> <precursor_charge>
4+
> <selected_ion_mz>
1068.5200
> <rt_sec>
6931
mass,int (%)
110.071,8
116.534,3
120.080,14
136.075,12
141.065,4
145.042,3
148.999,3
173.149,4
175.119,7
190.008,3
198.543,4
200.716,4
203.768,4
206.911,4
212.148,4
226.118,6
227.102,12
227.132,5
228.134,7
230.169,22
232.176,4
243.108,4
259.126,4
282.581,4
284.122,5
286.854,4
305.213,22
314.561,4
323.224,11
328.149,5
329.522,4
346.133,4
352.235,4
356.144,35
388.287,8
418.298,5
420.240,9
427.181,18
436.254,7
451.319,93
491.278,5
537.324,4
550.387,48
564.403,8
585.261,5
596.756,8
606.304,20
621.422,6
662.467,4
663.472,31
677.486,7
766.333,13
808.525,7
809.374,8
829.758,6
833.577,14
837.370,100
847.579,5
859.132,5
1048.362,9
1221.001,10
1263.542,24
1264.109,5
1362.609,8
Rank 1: (+304.21)-DADC(+57.02)APEEAVMIGDDC(+57.02)RDDVDGAQNIGMLGILVK(+304.21) - 90%
Chemical formula: C165[13C]14H294N44[15N]4O63S4; Matched intensity: 63%; Protein match: Haloacid dehalogenase-like hydrolase domain-containing protein 2 (Hdhd2, Q3UGR5); Residues: 191-224; Species: Mus musculus; Neutral mass: 4270.051 Da; Order not fixed by the main ion series: P6-A9, M11-L29, G30-I31
Peak identities:
- 451.319: y1
- 550.387: y2
- 663.472: y3
- 833.577: y5
- 420.240: b1
- 491.278: b2
- 606.304: b3
- 766.333: b4
- 837.370: b5
- 1263.542: b9
- 1362.609: b10
- 809.374: a5
- 227.102: internal-PE
- 228.134: internal-NI
- 243.108: internal-QN
- 356.144: internal-PEE
- 427.181: internal-APEE
- 305.213: intact tag

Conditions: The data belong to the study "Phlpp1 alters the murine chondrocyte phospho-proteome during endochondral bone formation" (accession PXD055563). The analysed material came from Mus musculus. Conditions of this sample: material: chondrocytes; extract: total protein (unenriched); fraction: 10. Peptides were produced with trypsin as the protease. Measured on Orbitrap Fusion Lumos.